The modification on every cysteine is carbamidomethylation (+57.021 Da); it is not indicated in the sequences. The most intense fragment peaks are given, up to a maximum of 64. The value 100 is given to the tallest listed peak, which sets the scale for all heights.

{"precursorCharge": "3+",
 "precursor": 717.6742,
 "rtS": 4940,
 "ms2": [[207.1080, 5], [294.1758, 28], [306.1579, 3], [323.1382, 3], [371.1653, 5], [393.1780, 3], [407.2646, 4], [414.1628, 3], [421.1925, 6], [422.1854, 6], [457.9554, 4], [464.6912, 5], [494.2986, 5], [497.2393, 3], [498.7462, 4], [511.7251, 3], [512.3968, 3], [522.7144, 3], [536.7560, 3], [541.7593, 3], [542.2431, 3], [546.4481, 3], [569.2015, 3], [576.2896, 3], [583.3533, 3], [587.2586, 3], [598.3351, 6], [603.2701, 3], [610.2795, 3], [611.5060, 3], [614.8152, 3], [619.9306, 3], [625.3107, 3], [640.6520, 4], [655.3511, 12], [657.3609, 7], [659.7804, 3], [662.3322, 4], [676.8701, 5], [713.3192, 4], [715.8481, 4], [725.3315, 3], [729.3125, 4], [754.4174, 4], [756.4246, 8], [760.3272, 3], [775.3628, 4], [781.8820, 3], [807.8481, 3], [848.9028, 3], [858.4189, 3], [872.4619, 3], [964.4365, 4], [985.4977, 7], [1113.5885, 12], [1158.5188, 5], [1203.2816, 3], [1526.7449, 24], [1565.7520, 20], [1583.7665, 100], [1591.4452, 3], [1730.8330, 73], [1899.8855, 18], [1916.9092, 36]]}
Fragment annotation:
| m/z | ion |
|---|---|
| 294.1758 | y2 |
| 407.2646 | y3 |
| 414.1628 | int(PSND) |
| 421.1925 | b3 |
| 494.2986 | y4 |
| 614.8152 | y10²⁺ |
| 657.3609 | y5 |
| 756.4246 | y6 |
| 985.4977 | y8 |
| 1113.5885 | y9 |
| 1526.7449 | y13 |
| 1565.7520 | y14-H2O |
| 1583.7665 | y14 |
| 1730.8330 | y15 |
| 1899.8855 | y16-NH3 |
| 1916.9092 | y16 |
Suggested sequence: SFWFGPSNDKNDVYSIFK
ID confidence: confident, 99%
Modifications: none
Formula: C102H139N23O29
Calculated mass: 2150.0109 Da
Neutral mass: 2150.001 Da

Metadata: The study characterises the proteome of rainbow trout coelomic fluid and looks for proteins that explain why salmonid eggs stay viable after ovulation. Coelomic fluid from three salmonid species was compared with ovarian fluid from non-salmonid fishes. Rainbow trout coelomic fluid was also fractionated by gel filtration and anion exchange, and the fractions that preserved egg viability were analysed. The proteins were cleaved with trypsin. Mass spectrometer used: timsTOF Pro.